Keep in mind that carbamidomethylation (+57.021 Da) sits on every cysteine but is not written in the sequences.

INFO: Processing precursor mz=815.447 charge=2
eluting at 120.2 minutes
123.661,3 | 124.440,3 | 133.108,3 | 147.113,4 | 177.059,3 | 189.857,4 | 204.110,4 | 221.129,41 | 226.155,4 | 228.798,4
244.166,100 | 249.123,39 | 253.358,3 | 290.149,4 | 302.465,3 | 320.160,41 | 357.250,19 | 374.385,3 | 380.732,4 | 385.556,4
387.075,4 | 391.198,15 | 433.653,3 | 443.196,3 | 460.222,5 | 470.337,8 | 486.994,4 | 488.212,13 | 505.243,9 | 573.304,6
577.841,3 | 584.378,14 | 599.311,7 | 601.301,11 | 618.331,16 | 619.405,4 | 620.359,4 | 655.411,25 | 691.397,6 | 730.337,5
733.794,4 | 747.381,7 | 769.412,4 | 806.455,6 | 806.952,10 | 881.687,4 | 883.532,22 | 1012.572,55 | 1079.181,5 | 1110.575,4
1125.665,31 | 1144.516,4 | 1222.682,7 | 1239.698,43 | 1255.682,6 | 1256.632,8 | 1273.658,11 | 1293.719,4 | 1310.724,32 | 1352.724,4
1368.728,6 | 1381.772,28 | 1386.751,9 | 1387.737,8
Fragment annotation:
  147.113 y1
  244.166 y2
  357.250 y3
  470.337 y4
  584.378 y5
  655.411 y6
  883.532 y7
  1012.572 y8
  1125.665 y9
  1239.698 y10
  620.359 y10(2+)
  1310.724 y11
  1381.772 y12
  691.397 y12(2+)
  249.123 b2
  320.160 b3
  391.198 b4
  505.243 b5
  618.331 b6
  747.381 b7
  1273.658 b11
  1386.751 b12
  226.155 y2-H2O
  1222.682 y10-NH3
  1293.719 y11-NH3
  488.212 b5-NH3
  601.301 b6-NH3
  730.337 b7-NH3
  1256.632 b11-NH3
  1368.728 b12-H2O
  221.129 a2
  806.455 parent-H2O(2+)
  290.149 int. FAA
  806.952 parent-H2O(2+)+i
Sequence: TFAANLEK(+100.02)ANLLPK
Confidence: high
Mods: succinylation on K8
Calculated monoisotopic mass: 1628.8774 Da
Bonds covered: 12 of 13
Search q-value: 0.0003
Measured neutral mass: 1628.879 Da

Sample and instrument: Sample origin: Saccharomyces cerevisiae. Enzymatic digestion was performed using trypsin. Spectra from LTQ Orbitrap Elite, fragmentation method HCD.